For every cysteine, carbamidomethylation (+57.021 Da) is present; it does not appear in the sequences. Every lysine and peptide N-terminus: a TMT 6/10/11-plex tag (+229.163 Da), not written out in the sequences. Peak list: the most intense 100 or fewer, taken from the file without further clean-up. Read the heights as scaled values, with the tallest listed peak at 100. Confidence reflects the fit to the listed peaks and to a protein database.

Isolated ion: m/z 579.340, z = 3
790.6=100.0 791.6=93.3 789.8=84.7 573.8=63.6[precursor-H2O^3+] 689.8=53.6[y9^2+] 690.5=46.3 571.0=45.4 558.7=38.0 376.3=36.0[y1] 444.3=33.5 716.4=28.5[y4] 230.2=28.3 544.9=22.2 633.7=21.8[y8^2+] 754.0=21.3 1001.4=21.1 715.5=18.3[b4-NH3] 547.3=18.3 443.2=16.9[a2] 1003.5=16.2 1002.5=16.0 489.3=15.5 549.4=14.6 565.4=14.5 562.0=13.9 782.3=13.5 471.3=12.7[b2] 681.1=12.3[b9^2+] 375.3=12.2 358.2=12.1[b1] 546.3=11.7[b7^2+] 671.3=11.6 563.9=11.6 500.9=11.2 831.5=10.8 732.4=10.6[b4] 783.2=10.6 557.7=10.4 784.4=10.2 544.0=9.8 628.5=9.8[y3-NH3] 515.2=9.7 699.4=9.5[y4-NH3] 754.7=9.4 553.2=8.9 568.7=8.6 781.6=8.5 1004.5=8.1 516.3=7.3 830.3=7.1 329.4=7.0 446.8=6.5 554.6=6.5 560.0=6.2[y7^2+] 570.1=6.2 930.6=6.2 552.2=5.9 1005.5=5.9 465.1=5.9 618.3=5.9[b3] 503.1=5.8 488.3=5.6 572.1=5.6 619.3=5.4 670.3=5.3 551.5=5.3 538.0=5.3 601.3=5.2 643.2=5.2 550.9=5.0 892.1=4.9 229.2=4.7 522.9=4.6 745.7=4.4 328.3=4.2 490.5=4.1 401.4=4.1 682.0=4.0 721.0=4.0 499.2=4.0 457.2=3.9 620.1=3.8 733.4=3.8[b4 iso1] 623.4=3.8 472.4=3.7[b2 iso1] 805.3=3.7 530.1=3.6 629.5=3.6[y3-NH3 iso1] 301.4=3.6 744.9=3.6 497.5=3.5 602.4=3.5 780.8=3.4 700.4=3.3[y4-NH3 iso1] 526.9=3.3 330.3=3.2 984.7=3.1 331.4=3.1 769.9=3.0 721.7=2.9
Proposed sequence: QLFNCQALRK (0.99)
Mods: only the fixed ones
Chemical formula: C71[13C]8H132N20[15N]2O19S
Calculated monoisotopic mass: 1734.9969 Da
Share of listed intensity explained: 25%
Bonds covered: 7 of 9
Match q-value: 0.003
Source protein: Leucine-rich repeat-containing protein 7 (Lrrc7, Q80TE7)
Neutral mass: 1734.998 Da
Order not fixed by the main ion series: C5-Q6, L8-R9

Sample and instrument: The biological material was derived from Mus musculus. Digested with trypsin. Note that fragmentation was by CID. Fragment tolerance: 0.5 m/z.